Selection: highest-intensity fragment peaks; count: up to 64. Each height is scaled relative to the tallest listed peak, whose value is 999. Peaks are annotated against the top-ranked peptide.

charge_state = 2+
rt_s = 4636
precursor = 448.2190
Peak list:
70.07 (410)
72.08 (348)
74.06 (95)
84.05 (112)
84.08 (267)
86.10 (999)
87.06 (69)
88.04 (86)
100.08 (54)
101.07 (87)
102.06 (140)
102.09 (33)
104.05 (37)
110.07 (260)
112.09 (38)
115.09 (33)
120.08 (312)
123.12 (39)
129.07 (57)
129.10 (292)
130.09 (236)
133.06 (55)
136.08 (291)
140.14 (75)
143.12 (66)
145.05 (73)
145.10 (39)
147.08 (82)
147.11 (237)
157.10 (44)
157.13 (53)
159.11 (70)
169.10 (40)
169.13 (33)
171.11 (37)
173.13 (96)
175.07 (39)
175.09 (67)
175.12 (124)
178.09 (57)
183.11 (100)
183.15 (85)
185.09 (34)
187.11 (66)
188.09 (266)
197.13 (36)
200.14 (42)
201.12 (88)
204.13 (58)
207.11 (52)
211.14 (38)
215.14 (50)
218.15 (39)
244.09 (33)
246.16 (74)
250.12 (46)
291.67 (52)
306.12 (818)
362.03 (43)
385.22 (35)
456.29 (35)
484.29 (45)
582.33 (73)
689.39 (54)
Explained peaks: none made
Ranking: none found

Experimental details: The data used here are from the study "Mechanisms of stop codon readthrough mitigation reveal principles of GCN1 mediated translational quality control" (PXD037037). Species in the dataset: Caenorhabditis elegans and Homo sapiens. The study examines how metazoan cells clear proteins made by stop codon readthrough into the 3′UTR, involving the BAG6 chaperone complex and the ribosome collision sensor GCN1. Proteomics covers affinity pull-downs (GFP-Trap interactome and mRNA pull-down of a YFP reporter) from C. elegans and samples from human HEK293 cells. Proteins were cut into peptides with trypsin. Instrument: Q Exactive HF (fragmentation by HCD).